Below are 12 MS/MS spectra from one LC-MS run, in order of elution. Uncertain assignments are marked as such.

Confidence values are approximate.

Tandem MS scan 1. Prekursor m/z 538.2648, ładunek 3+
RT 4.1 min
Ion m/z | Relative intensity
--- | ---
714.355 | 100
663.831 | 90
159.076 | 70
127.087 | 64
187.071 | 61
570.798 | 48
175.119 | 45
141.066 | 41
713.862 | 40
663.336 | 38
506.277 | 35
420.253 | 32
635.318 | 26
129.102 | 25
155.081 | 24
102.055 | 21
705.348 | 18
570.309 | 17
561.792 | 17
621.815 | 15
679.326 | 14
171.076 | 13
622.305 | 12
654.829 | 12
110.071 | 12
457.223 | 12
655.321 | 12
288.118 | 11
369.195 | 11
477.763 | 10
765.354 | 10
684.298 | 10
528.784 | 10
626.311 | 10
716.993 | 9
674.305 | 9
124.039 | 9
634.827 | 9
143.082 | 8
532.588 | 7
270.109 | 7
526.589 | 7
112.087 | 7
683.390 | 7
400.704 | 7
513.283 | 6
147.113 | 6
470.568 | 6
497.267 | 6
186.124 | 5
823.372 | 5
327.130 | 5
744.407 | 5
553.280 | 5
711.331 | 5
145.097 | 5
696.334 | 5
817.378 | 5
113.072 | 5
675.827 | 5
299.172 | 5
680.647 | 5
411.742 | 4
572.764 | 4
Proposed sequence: GETGEQGDRGIKGH(ox)R
Confidence: possible
Also possible: none
Peaks accounted for:
159.076,a(2)
187.071,b(2)
175.119,y(1)
713.862,y(13)^2
663.336,y(12)^2
506.277,y(9)^2
420.253,y(7)^2
102.055,imm E
705.348,y(13)-NH3^2
570.309,y(10)^2
561.792,y(10)-NH3^2
654.829,y(12)-NH3^2
110.071,imm H
288.118,b(3)
477.763,y(8)^2
626.311,y(11)-NH3^2
634.827,y(11)^2
532.588,p-NH3^3
270.109,b(3)-H2O
112.087,imm R-NH3
683.390,y(6)
513.283,y(4)
497.267,y(9)-H2O^2
186.124,int. KG
327.130,b(4)-H2O
711.331,b(14)-NH3^2
411.742,y(7)-NH3^2

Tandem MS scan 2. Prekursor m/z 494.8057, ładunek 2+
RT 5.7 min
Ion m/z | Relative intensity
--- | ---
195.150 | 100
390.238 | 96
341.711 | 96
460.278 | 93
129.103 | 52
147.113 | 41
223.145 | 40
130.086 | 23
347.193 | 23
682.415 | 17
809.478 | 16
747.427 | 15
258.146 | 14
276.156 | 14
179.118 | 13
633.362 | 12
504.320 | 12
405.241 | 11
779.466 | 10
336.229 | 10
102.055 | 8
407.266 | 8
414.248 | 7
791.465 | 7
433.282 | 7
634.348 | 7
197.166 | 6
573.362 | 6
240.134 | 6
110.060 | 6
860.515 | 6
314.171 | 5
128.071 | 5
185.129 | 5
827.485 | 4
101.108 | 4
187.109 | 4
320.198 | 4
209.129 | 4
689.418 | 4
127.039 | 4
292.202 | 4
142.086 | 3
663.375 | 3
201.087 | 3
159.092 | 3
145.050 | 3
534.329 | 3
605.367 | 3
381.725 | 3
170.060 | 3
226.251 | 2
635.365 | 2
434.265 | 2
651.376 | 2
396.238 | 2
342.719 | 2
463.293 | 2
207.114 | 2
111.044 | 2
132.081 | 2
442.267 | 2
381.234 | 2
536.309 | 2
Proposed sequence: KIIAEK(cm)TK
Confidence: possible
Also possible: none
Peaks accounted for:
129.103,y(1)-H2O
147.113,y(1)
130.086,y(1)-NH3
747.427,y(6)
102.055,imm E
634.348,y(5)
860.515,y(7)
101.108,a(1)
434.265,y(3)

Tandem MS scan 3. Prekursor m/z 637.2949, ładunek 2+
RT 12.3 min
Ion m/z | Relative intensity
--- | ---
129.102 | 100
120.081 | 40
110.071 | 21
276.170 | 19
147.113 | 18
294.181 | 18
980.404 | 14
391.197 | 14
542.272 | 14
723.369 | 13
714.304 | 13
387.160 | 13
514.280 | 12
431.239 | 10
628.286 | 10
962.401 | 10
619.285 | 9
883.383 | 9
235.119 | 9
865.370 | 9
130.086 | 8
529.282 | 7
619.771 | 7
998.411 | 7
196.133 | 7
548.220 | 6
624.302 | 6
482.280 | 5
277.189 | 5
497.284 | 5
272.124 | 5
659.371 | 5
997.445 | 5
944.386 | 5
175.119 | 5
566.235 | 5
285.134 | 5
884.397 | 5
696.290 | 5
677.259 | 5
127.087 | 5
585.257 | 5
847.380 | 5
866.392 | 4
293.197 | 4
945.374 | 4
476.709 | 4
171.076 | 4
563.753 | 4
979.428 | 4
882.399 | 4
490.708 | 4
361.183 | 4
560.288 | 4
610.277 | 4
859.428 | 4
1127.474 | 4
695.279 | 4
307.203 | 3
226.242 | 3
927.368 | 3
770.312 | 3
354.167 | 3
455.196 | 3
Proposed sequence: unassigned

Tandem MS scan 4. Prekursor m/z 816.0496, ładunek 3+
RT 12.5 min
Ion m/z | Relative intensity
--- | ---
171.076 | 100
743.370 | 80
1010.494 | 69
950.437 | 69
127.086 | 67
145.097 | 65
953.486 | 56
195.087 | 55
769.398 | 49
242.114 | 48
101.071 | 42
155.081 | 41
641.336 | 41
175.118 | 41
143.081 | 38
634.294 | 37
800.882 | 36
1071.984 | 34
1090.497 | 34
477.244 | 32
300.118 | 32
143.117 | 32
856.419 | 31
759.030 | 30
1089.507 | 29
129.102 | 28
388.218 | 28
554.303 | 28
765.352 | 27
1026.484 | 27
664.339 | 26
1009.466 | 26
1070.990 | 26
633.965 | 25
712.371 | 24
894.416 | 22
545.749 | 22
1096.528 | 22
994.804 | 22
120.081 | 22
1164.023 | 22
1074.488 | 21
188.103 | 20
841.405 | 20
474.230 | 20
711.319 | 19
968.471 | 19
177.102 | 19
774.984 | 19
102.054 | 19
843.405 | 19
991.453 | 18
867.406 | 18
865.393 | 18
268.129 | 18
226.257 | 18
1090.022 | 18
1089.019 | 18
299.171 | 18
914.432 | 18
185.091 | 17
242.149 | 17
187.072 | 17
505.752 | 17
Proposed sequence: GLQGPPGPPGS(ph)PGEQGPSGASGPAGPR
Confidence: probable
Also possible: none
Peaks accounted for:
1010.494,y(12)
953.486,y(11)
769.398,y(9)
242.114,int. GPS
101.071,imm Q
641.336,y(7)
175.118,y(1)
634.294,y(14)^2
477.244,y(11)^2
143.117,a(2)
856.419,y(10)
1089.507,y(25)-H3PO4^2
554.303,y(6)
712.371,y(8)
1074.488,y(24)^2
841.405,b(10)-NH3
102.054,imm E
299.171,b(3)
505.752,y(12)^2

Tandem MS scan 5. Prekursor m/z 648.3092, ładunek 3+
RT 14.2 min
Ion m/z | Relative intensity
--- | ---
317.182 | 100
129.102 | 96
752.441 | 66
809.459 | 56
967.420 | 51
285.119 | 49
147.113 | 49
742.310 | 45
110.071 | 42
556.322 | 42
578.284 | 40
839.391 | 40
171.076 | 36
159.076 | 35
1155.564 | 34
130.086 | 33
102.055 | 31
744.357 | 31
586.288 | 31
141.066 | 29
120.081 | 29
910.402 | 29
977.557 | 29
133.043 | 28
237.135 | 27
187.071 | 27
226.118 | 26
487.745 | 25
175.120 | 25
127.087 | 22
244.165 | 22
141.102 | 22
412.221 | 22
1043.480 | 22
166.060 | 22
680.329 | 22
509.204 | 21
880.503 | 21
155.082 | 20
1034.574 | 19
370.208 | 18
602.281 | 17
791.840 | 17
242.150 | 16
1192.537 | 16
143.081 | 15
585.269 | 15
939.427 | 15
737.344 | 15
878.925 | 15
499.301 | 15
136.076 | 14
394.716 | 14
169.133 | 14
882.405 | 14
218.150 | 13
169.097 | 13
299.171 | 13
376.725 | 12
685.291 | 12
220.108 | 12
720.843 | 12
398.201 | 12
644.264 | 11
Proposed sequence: GEP(ox)GNIGFP(ox)GP(ox)KGPTGDP(ox)GK
Confidence: unlikely
Also possible: none
Peaks accounted for:
317.182,y(3)
129.102,y(1)-H2O
285.119,int. P(ox)GN
147.113,y(1)
578.284,y(12)^2
159.076,a(2)
1155.564,y(12)
130.086,y(1)-NH3
102.055,imm E
744.357,y(8)
586.288,y(18)^3
120.081,imm F
187.071,b(2)
412.221,int. P(ox)GP(ox)K
680.329,y(14)^2
878.925,y(18)^2
299.171,y(3)-H2O
398.201,int. P(ox)GNI

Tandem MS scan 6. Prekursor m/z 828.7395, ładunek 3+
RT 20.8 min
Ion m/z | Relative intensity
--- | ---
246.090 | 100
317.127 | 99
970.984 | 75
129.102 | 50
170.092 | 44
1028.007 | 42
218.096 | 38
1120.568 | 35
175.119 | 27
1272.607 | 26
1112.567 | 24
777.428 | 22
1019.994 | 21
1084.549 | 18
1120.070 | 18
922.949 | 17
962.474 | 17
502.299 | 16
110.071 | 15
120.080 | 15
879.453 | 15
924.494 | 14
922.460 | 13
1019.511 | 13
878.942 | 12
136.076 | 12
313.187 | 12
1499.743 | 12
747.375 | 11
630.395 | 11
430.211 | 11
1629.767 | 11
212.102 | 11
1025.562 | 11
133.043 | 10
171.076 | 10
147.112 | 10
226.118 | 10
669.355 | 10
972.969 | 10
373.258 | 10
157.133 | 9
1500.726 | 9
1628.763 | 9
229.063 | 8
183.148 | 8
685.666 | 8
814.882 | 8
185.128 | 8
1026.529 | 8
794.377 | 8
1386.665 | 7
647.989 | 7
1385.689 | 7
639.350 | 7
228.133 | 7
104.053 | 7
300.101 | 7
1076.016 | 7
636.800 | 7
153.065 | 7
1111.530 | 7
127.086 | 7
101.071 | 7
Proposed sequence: unidentified

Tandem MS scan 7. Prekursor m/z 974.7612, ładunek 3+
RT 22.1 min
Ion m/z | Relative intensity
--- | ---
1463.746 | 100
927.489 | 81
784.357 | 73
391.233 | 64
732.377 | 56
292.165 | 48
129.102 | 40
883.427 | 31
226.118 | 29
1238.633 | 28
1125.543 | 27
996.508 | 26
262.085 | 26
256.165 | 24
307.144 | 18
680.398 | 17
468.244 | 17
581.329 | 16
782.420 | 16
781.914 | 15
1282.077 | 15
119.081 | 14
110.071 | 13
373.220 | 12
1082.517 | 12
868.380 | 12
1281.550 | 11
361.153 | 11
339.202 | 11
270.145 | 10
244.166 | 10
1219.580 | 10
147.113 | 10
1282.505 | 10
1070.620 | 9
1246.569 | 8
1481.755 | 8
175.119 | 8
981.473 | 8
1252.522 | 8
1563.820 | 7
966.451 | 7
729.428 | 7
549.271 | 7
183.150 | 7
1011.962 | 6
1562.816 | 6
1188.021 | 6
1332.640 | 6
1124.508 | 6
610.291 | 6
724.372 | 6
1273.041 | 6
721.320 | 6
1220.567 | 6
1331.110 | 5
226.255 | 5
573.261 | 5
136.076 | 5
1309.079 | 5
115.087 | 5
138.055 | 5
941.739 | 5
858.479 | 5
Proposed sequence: TC(cam)VADESHAGC(cam)EK(cm)SLHTLFGDELC(cam)K
Confidence: likely
Also possible: none
Peaks accounted for:
129.102,y(1)-H2O
262.085,b(2)
307.144,y(2)
110.071,imm H
1082.517,y(9)
868.380,y(7)
1281.550,y(22)^2
361.153,b(3)
1219.580,y(10)
147.113,y(1)
981.473,y(8)
549.271,y(4)
1011.962,y(17)^2
1332.640,y(11)
610.291,y(10)^2
1273.041,y(22)-NH3^2
721.320,y(6)
1331.110,y(23)^2

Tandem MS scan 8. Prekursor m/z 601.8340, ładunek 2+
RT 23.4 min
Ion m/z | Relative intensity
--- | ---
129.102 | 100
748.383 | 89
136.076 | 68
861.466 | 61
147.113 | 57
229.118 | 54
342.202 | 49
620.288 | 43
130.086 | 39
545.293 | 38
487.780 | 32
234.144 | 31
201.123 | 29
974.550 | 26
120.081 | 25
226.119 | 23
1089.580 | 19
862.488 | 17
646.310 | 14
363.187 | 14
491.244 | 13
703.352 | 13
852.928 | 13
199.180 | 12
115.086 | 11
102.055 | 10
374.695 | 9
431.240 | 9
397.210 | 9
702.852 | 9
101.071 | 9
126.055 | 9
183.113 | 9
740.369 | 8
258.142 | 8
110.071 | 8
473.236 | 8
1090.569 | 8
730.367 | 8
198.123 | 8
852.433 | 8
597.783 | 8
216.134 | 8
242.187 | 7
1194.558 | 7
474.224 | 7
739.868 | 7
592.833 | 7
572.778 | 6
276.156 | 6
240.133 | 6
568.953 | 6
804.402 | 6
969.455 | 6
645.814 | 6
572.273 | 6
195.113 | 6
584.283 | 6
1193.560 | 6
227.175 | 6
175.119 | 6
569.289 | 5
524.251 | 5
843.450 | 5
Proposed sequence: LDLLKEQSEK
Confidence: confident
Also possible: none
Peaks accounted for:
129.102,y(1)-H2O
748.383,y(6)
861.466,y(7)
147.113,y(1)
229.118,b(2)
342.202,b(3)
620.288,y(5)
130.086,y(1)-NH3
545.293,y(9)^2
487.780,y(8)^2
201.123,a(2)
974.550,y(8)
1089.580,y(9)
363.187,y(3)
491.244,y(4)
199.180,int. LL-CO
102.055,imm E
374.695,y(6)^2
431.240,y(7)^2
101.071,imm Q
258.142,y(2)-H2O
473.236,y(4)-H2O
730.367,y(6)-H2O
242.187,int. LK
474.224,y(4)-NH3
592.833,p-H2O^2
276.156,y(2)
227.175,int. LL
843.450,y(7)-H2O

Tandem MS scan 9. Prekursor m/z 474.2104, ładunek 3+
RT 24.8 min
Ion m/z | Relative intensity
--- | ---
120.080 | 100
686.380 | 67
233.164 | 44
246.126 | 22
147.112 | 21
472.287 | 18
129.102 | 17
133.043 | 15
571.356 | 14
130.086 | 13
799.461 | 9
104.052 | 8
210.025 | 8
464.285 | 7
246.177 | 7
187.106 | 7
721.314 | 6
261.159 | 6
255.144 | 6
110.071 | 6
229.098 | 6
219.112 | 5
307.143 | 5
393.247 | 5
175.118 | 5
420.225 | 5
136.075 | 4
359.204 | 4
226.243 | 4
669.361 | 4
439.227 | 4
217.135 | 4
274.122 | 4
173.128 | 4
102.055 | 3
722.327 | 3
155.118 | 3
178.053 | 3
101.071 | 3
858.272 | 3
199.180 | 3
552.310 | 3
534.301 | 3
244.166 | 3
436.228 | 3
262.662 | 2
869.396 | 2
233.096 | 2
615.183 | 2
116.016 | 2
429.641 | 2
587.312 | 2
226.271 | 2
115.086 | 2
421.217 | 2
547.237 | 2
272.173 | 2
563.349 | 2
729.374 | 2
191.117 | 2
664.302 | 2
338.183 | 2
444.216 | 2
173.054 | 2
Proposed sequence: C(cam)LMEGAGDVAFVK plus an aluminium ion in place of three protons (+23.958 Da), site not determined
Confidence: probable
Also possible: none
Peaks accounted for:
120.080,imm F
246.126,a(2)
147.112,y(1)
129.102,y(1)-H2O
133.043,a(1)
130.086,y(1)-NH3
104.052,imm M
464.285,y(4)
246.177,y(2)
393.247,y(3)
274.122,b(2)
102.055,imm E
858.272,b(8)
869.396,y(9)-H2O
563.349,y(5)
444.216,y(9)^2

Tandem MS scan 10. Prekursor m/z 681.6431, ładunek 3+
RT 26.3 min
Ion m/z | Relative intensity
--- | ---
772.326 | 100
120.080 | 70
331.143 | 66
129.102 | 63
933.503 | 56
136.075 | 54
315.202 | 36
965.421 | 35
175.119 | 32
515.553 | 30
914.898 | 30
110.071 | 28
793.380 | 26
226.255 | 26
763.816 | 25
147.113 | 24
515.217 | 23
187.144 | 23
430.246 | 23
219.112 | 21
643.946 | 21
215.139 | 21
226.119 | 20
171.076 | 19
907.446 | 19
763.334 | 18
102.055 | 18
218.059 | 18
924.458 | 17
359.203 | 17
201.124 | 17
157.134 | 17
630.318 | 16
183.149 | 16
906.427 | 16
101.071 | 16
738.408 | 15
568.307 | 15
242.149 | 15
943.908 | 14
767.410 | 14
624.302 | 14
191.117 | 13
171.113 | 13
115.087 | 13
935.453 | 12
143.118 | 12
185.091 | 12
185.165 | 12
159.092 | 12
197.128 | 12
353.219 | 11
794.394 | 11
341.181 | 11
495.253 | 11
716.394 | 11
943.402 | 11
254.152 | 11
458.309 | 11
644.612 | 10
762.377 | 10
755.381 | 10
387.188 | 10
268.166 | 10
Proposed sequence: ITGLDPAGPNFEYAEAPSR, carrying a calcium ion in place of two protons (+37.947 Da) at an undetermined site
Confidence: possible
Also possible: none
Peaks accounted for:
120.080,imm F
136.075,imm Y
965.421,y(18)^2
175.119,y(1)
914.898,y(17)^2
793.380,y(7)
187.144,a(2)
430.246,y(4)
643.946,y(18)^3
215.139,b(2)
226.119,int. PAG
763.334,b(8)
102.055,imm E
359.203,y(3)
630.318,y(6)
197.128,b(2)-H2O
254.152,b(3)-H2O

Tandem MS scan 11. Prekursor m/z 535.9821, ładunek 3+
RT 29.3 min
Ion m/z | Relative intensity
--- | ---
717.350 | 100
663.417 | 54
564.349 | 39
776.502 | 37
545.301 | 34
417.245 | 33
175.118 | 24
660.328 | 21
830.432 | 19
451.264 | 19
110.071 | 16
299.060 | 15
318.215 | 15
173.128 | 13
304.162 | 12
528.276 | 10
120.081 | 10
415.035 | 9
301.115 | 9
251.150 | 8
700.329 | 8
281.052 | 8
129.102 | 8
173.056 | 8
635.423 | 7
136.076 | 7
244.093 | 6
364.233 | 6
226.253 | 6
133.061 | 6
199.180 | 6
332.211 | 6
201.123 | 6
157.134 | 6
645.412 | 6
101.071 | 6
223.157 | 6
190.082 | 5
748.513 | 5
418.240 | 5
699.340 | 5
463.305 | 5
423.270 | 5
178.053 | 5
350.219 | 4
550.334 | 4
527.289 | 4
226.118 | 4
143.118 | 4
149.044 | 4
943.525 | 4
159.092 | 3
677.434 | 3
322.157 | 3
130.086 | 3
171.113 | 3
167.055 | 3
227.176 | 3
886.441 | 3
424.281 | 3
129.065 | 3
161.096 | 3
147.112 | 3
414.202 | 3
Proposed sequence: SLLHLVLLGN(deam)QIER
Confidence: confident
Also possible: none
Peaks accounted for:
717.350,y(6)
663.417,b(6)
564.349,b(5)
776.502,b(7)
545.301,y(4)
417.245,y(3)
175.118,y(1)
660.328,y(5)
830.432,y(7)
451.264,b(4)
110.071,imm H
173.128,a(2)
304.162,y(2)
528.276,y(4)-NH3
301.115,int. GN(deam)Q
251.150,int. LH
700.329,y(6)-NH3
173.056,int. GN(deam)
635.423,a(6)
244.093,int. N(deam)Q
364.233,int. LLH
199.180,int. LL-CO
332.211,b(6)^2
201.123,b(2)
645.412,b(6)-H2O
101.071,imm Q
223.157,int. LH-CO
699.340,y(6)-H2O
463.305,int. LHLV
423.270,a(4)
350.219,int. HLV
527.289,y(4)-H2O
143.118,int. LG-CO
943.525,y(8)
322.157,y(5)-NH3^2
171.113,int. LG
227.176,int. LL

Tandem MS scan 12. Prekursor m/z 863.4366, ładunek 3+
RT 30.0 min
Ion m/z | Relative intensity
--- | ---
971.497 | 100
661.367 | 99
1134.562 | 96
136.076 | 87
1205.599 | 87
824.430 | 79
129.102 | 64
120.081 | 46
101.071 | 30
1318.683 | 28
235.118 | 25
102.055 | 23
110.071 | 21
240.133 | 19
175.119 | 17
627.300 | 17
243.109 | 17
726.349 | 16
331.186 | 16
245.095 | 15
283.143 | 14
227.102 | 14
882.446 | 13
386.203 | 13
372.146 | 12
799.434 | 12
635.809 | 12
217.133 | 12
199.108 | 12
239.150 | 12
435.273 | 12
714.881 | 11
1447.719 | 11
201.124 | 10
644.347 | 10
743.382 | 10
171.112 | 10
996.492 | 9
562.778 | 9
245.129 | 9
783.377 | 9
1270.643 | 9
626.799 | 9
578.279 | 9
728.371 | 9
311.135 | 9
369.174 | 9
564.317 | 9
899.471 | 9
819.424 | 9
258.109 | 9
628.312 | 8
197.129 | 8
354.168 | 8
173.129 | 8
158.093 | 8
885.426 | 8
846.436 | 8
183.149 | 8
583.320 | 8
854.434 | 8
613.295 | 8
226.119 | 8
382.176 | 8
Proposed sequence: QKEPM(ox)IGVNQELAYFYPELFR
Confidence: possible
Also possible: QKEP(ox)MIGVNQELAYFYPELFR (possible)
Positional isomers that this scan does not fully resolve.
Peaks accounted for for the leading candidate:
971.497,y(7)
661.367,y(5)
1134.562,y(8)
136.076,imm Y
1205.599,y(9)
824.430,y(6)
120.081,b(2)-H2O^2
101.071,a(1)
1318.683,y(10)
102.055,imm E
240.133,b(2)-NH3
175.119,y(1)
627.300,b(11)-NH3^2
243.109,int. NQ
726.349,b(6)-NH3
331.186,y(5)^2
245.095,int. PM(ox)
227.102,int. EP
882.446,b(8)-NH3
386.203,b(3)
635.809,b(11)^2
199.108,int. EP-CO
239.150,b(2)-H2O
435.273,y(3)
1447.719,y(11)
644.347,y(5)-NH3
743.382,b(6)
171.112,int. IG
996.492,b(9)-NH3
562.778,b(10)-NH3^2
783.377,b(7)-NH3
626.799,b(11)-H2O^2
369.174,b(3)-NH3
564.317,y(4)
899.471,b(8)
258.109,int. QE
628.312,int. PM(ox)IGVN
158.093,y(1)-NH3
382.176,int. AYF

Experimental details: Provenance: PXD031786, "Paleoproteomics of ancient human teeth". The sample was prepared from Homo sapiens. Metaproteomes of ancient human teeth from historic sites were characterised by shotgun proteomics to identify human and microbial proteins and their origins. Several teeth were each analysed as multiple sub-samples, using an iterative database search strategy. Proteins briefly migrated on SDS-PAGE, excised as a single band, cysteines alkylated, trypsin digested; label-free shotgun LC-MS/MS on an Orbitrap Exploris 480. Digestion of the proteins employed trypsin. Instrument of acquisition: Orbitrap Exploris 480.